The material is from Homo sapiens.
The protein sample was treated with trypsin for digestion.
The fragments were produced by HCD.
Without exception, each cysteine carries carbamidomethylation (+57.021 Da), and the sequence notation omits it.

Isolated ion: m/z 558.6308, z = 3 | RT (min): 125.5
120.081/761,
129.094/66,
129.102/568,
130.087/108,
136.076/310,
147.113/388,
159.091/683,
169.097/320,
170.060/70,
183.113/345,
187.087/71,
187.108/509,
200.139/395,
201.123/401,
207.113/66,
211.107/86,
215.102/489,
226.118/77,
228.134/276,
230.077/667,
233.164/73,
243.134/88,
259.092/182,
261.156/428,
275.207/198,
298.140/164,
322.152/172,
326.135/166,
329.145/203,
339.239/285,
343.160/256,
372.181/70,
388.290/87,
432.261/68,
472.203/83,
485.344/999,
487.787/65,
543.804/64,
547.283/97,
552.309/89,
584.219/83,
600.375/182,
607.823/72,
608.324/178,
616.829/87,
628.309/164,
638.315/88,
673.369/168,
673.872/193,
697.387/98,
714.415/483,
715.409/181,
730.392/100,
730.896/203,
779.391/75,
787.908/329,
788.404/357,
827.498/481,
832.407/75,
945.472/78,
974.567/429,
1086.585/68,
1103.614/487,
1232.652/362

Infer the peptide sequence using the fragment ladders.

The precursor sits at m/z 558.6308 with charge 3+, so the neutral mass is 1672.871 Da.

Here is the y series, read from the C-terminus and starting from water plus a proton (19.018):
y1 147.113: +128.095 = K
y2 275.207: +128.094 = K
y3 388.290: +113.083 = L/I
y4 485.344: +97.054 = P
y5 600.375: +115.031 = D
y6 714.415: +114.040 = N
y7 827.498: +113.083 = L/I
y8 974.567: +147.069 = F
y9 1103.614: +129.047 = E
y10 1232.652: +129.038 = E
Intact peptide (MH+) less the final y ion: 441.23 = a gap (residues unknown)

b fragments, read from the N-terminus, starting with one proton (1.007):
b2 215.102: +214.095 = perhaps D + V (order unknown)
b3 329.145: +114.043 = N

Between the cleavages of b 329.145 and y 1232.652, by the precursor mass: 113.09 = L/I

Result: [214.095]NLEEFLNDPLKK, incomplete where a mass is shown. Any L could be I.

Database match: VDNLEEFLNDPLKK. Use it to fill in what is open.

214.095 Da is VD, whose residues add up to 214.095.
Peptide mass: 1672.867 Da (calculated).

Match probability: 0.99
Peak assignments:
- 147.113: y(1)
- 275.207: y(2)
- 388.290: y(3)
- 485.344: y(4)
- 600.375: y(5)
- 714.415: y(6)
- 827.498: y(7)
- 974.567: y(8)
- 487.787: y(8)^2
- 1103.614: y(9)
- 552.309: y(9)^2
- 1232.652: y(10)
- 616.829: y(10)^2
- 673.369: y(11)^2
- 730.392: y(12)^2
- 787.908: y(13)^2
- 215.102: b(2)
- 329.145: b(3)
- 129.102: y(1)-H2O
- 130.087: y(1)-NH3
- 697.387: y(6)-NH3
- 1086.585: y(9)-NH3
- 607.823: y(10)-H2O^2
- 779.391: y(13)-NH3^2
- 187.108: a(2)
- 200.139: internal NL-CO
- 228.134: internal NL
- 230.077: internal DN
- 243.134: internal LE
- 259.092: internal EE
- 339.239: internal PLK
- 343.160: internal DNL
- 472.203: internal DNLE
- 120.081: imm F
- 673.872: y(11)^2 13C
- 788.404: y(13)^2 13C